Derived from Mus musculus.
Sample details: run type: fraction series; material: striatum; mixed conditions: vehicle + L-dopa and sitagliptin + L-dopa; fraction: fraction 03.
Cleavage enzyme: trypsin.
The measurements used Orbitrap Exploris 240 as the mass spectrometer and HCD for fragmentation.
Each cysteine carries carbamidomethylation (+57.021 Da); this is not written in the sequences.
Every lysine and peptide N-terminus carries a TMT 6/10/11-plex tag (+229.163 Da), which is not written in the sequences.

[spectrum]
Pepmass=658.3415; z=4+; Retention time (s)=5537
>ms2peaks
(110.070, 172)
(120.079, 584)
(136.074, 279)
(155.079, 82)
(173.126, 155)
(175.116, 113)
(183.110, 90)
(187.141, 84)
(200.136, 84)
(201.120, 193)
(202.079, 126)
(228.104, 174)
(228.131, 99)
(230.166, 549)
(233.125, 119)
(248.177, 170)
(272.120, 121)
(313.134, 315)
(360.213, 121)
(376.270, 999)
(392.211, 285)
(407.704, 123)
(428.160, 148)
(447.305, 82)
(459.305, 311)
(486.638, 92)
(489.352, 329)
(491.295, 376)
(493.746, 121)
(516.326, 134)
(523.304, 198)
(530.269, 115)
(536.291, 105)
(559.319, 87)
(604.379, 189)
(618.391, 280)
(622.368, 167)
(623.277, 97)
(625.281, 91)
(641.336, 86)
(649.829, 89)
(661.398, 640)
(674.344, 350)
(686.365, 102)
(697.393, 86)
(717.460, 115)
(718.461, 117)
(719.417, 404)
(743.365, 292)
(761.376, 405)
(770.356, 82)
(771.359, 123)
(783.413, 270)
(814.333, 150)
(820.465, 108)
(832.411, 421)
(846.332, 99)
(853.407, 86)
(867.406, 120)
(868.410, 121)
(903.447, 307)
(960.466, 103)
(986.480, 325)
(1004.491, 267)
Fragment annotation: 376.270 (y1 +K), 523.304 (y2 +M(+15.99)), 686.365 (y3 +Y), 783.413 (y4 +P), 392.211 (y4++), 559.319 (b3 +LSE), 674.344 (b4 +D), 761.376 (b5 +S), 832.411 (b6 +A), 903.447 (b7 +A), 1004.491 (b8 +T), 459.305 (y2-CH4SO), 622.368 (y3-CH4SO), 719.417 (y4-CH4SO), 360.213 (y4-CH4SO++), 820.465 (y5-CH4SO), 743.365 (b5-H2O), 986.480 (b8-H2O), 136.074 (Y immonium), 230.166 (whole tag)
Likeliest peptide: LSEDSAATLLSINSDTPYM(+15.99)K (0.90)
PTMs: oxidation on M19; Elemental formula: C108[13C]8H190N24[15N]2O40S; Calculated mass: 2629.3562 Da; Mass error: -7.3 ppm; Intensity explained: 47%; Bonds covered: 10 of 19; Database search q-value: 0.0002; Protein match: GATOR2 complex protein MIOS (Mios, Q8VE19); Precursor neutral mass: 2629.337 Da; Order not shown by the fragments: L1-E3, L9-T16